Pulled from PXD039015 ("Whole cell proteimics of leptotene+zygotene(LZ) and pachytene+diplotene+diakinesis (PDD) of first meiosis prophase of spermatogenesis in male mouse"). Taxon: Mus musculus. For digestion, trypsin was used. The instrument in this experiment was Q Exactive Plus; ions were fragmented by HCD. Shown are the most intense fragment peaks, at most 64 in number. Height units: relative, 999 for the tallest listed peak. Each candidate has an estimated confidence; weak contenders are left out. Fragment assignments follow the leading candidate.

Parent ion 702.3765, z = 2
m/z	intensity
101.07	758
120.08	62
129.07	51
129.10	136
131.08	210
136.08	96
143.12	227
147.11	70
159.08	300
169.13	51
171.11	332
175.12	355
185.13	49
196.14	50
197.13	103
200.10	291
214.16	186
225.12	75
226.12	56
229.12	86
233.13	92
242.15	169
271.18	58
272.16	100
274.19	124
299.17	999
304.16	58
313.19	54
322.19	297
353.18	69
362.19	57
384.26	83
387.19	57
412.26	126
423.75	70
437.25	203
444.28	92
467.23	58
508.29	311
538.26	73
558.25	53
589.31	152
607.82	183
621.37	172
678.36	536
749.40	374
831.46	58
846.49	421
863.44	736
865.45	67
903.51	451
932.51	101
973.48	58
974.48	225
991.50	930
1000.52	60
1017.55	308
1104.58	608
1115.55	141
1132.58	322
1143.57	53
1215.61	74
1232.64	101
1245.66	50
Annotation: 101.07 imm(Q) | 903.51 y8 | 846.49 y7 | 175.12 y1 | 1132.58 y10 | 508.29 y4 | 1017.55 y9 | 159.08 b2 | 131.08 a2 | 437.25 y3 | 621.37 y5 | 1115.55 y10-NH3 | 274.19 y2 | 272.16 b3 | 136.08 imm(Y) | 423.75 y7²⁺ | 1000.52 y9-NH3 | 387.19 b4 | 313.19 QIA internal | 558.25 b6 | 1245.66 y11
Putative peptide: SALDNGPQIAYVR [0.90]
Modifications: none; Precursor error: +12.8 ppm; Explained intensity: 36%; Bonds covered: 10 of 12; Protein match: E3 ubiquitin-protein ligase Itchy (Itch, Q8C863); Residues whose order the peaks leave open: S1-A2, P7-Q8